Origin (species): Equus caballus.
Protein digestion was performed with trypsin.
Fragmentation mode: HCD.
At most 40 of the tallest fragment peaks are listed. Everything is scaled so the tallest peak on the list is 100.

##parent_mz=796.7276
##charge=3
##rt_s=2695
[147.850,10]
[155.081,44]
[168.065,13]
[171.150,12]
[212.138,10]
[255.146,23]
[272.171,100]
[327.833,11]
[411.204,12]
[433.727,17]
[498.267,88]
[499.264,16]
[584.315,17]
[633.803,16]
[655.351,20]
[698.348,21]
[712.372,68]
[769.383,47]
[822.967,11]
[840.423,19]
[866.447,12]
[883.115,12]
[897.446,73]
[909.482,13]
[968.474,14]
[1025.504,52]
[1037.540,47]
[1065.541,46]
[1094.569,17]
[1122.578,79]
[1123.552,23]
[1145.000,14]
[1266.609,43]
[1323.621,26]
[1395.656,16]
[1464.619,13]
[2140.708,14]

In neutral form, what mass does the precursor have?
The neutral mass is 2387.161 Da, from (m/z − 1.00728) × 3.

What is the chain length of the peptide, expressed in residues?
A total of 28 residues.

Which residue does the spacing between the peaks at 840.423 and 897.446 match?
Gap of 57.023 observed, consistent with residue mass 57.021 for glycine (G).

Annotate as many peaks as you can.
[(272.171, "y2"), (498.267, "y4"), (698.348, "y6"), (769.383, "y7"), (840.423, "y8"), (897.446, "y9"), (968.474, "y10"), (1025.504, "y11"), (1266.609, "y14"), (633.803, "y14++"), (1323.621, "y15"), (584.315, "b6"), (655.351, "b7"), (712.372, "b8"), (866.447, "b10"), (433.727, "b10++"), (1065.541, "b13"), (1122.578, "b14"), (255.146, "y2-NH3"), (1094.569, "a14"), (155.081, "internal GP")]

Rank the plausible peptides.
LRGDAAAGPGAGAGPGSGAGAAAEPEPR (prob. 0.99)

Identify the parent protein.
Nucleoredoxin (NXN, A0A3Q2H033), residues 60 to 87.